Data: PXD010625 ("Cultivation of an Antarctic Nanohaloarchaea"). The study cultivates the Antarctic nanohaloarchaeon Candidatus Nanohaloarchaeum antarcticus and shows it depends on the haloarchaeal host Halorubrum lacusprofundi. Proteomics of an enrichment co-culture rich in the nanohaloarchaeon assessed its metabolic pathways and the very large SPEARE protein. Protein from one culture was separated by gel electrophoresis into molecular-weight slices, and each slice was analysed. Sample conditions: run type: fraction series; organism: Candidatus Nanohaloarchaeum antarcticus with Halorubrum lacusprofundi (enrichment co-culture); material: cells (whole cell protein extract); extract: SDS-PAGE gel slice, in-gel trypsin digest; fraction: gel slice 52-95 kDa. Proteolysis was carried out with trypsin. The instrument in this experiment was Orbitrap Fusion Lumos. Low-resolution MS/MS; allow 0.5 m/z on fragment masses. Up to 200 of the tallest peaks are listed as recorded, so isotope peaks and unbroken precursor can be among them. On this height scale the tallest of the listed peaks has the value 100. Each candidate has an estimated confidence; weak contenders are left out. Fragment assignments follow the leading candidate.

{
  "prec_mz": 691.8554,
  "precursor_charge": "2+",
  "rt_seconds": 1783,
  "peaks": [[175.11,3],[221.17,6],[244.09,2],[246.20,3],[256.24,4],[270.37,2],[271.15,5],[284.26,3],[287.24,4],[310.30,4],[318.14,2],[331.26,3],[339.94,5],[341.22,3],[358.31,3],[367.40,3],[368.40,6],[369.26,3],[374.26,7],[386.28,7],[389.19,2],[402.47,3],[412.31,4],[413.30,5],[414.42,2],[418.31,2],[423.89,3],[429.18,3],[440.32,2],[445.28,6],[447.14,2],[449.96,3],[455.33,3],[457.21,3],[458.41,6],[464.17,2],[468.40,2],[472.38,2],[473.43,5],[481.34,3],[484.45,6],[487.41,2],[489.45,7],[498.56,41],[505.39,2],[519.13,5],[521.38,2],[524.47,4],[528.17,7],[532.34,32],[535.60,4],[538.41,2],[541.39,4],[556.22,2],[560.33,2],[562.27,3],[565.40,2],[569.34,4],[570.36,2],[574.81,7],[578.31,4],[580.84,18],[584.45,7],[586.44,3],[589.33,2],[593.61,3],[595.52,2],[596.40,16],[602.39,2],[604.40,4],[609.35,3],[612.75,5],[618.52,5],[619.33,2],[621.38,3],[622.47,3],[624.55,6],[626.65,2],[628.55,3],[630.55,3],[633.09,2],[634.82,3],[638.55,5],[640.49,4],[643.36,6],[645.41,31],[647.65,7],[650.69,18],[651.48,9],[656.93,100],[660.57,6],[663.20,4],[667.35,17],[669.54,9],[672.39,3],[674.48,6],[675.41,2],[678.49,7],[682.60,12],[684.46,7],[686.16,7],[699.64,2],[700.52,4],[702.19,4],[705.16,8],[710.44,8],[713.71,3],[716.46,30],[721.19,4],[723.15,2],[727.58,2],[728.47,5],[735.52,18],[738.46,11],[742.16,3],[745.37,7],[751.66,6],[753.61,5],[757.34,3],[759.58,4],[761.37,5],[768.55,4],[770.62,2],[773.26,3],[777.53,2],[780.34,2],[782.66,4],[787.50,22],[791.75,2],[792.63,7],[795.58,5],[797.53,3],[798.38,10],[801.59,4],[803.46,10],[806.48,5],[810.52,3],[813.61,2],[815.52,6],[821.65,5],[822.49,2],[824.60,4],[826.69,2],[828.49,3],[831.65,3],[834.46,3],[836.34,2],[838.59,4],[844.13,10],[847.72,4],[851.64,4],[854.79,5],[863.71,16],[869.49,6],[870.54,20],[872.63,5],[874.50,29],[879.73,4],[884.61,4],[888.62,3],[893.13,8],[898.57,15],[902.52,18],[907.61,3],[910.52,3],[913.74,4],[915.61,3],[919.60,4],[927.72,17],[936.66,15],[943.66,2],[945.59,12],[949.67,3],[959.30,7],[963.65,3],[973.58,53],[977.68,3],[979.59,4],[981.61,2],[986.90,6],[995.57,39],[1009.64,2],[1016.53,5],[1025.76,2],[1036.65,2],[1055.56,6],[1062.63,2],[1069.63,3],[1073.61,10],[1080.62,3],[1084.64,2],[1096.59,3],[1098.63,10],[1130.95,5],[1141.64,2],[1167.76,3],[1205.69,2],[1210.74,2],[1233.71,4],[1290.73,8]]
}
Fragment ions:
mz,ion
175.11,y1 +R
246.20,y2 +A
374.26,y4 +GA
445.28,y5 +A
532.34,y6 +S
645.41,y7 +I
716.46,y8 +A
787.50,y9 +A
902.52,y10 +D
1016.53,y11 +N
1073.61,y12 +G
310.30,b3 +[Gln->pyro-Glu]-QVV
481.34,b5 +GN
596.40,b6 +D
667.35,b7 +A
738.46,b8 +A
1009.64,b11 +ISA
1055.56,y12-H2O
578.31,b6-H2O
834.46,b9-NH3
710.44,a8
Possible sequences:
* [Gln->pyro-Glu]-QVVGNDAAISAGAAR (confidence 99%)
Modifications: cyclisation to pyroglutamate on the N-terminus
Elemental formula: C57H95N19O21
Matched intensity: 18%
Order not shown by the fragments: Q1-V3, G12-A13